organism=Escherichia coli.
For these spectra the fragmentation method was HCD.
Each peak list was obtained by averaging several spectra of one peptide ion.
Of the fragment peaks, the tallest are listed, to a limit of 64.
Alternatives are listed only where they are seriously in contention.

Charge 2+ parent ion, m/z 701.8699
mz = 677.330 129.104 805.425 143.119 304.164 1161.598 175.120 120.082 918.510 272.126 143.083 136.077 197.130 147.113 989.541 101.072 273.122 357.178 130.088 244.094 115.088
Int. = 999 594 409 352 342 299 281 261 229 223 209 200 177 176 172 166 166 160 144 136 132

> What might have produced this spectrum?
AAVGDALKPFEER - almost certain, 99%

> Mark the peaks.
175.120: y1 +R, 304.164: y2 +E, 677.330: y5 +PFE, 805.425: y6 +K, 918.510: y7 +L, 989.541: y8 +A, 1161.598: y10 +GD, 143.083: b2 +AA, 115.088: a2, 244.094: internal GDA, 272.126: internal VGD, 357.178: internal GDAL, 120.082: imm F

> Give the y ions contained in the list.
y1, y2, y5, y6, y7, y8 and y10.

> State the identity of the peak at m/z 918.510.
The ion y7 gives the peak at m/z 918.510; it corresponds to the last 7 residues (LKPFEER), charge 1+.